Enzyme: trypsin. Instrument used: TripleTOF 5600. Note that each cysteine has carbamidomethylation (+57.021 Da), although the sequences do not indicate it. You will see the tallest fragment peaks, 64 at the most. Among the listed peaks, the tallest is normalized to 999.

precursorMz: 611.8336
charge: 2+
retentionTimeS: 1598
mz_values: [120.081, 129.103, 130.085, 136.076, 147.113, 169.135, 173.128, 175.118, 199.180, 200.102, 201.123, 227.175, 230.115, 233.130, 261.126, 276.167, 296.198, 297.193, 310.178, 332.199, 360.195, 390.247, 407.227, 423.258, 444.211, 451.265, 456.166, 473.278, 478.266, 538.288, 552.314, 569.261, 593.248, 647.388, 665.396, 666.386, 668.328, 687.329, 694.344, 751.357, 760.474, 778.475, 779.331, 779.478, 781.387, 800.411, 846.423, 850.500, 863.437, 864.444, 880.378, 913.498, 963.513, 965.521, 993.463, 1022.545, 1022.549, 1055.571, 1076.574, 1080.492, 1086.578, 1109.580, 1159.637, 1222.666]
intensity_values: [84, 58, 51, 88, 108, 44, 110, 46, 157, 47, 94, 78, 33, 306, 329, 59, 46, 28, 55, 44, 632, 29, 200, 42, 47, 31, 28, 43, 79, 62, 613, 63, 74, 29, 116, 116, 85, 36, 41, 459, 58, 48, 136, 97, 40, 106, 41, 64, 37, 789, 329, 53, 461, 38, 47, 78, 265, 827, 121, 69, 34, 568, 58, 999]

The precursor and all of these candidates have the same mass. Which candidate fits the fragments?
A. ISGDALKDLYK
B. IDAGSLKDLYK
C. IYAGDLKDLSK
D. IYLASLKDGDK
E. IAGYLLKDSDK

Best fit: A
b and y ions with a match: 15 for A, 11 for B, 3 for C, 3 for D and 3 for E.

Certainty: 0.90
Explained peaks: 129.10 = y1-H2O | 130.09 = y1-NH3 | 136.08 = Imm-Y | 147.11 = y1 | 173.13 = a2 | 201.12 = b2 | 310.18 = y2 | 423.26 = y3 | 444.21 = b5 | 538.29 = y4 | 666.39 = y5 | 779.48 = y6 | 800.41 = b8 | 850.50 = y7 | 913.50 = b9 | 965.52 = y8 | 1022.55 = y9 | 1076.57 = b10 | 1109.58 = y10 | 1222.67 = precursor